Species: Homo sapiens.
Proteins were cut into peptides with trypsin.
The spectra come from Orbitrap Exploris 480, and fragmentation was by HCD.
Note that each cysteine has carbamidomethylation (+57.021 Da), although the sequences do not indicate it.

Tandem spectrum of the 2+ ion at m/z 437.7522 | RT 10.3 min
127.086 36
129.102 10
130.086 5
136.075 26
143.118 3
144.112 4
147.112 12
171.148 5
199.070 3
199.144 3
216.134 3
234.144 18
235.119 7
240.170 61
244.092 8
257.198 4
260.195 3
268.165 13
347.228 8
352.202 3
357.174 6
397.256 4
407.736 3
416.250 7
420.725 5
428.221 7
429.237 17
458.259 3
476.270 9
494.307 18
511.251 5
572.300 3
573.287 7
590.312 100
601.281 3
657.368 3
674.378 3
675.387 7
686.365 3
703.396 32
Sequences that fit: {"K(+43.01)LNEISK": 0.80, "(+43.01)-KLNEISK": 0.05}
Neutral mass: 873.490 Da
Labelled peaks for the first candidate: 129.102 [y1-H2O]; 130.086 [y1-NH3]; 144.112 [a1]; 147.112 [y1]; 216.134 [y2-H2O]; 234.144 [y2]; 244.092 [NE internal]; 257.198 [a2]; 268.165 [b2-NH3]; 347.228 [y3]; 352.202 [y6^2]; 357.174 [LNE internal]; 429.237 [prec-NH3^2]; 458.259 [y4-H2O]; 476.270 [y4]; 511.251 [b4-NH3]; 572.300 [y5-H2O]; 573.287 [y5-NH3]; 590.312 [y5]; 686.365 [y6-NH3]; 703.396 [y6]